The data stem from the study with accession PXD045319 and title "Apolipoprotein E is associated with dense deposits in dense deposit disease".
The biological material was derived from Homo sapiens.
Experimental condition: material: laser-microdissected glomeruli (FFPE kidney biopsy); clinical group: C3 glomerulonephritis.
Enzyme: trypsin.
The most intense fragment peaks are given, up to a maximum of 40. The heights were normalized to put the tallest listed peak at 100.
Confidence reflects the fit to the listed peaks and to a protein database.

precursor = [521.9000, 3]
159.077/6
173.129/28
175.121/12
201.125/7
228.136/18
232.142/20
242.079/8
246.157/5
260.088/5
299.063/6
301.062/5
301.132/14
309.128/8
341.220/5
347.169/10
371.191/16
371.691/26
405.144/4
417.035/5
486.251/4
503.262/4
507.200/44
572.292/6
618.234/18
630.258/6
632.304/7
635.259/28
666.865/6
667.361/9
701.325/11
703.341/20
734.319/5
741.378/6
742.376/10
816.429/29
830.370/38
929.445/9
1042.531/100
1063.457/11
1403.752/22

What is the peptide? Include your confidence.
#1 TVYHAEEVQC(cam)DGR, probability 99%

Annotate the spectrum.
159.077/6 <unknown>
173.129/28 <a_2>
175.121/12 <y_1>
201.125/7 <b_2>
228.136/18 <VQ internal>
232.142/20 <y_2>
242.079/8 <unknown>
246.157/5 <unknown>
260.088/5 <unknown>
299.063/6 <unknown>
301.062/5 <unknown>
301.132/14 <YH internal>
309.128/8 <y_5-H2O++>
341.220/5 <unknown>
347.169/10 <y_3>
371.191/16 <unknown>
371.691/26 <unknown>
405.144/4 <unknown>
417.035/5 <unknown>
486.251/4 <unknown>
503.262/4 <unknown>
507.200/44 <y_4>
572.292/6 <b_5>
618.234/18 <y_5-NH3>
630.258/6 <unknown>
632.304/7 <unknown>
635.259/28 <y_5>
666.865/6 <unknown>
667.361/9 <unknown>
701.325/11 <b_6>
703.341/20 <unknown>
734.319/5 <y_6>
741.378/6 <unknown>
742.376/10 <unknown>
816.429/29 <unknown>
830.370/38 <b_7>
929.445/9 <b_8>
1042.531/100 <unknown>
1063.457/11 <y_9>
1403.752/22 <unknown>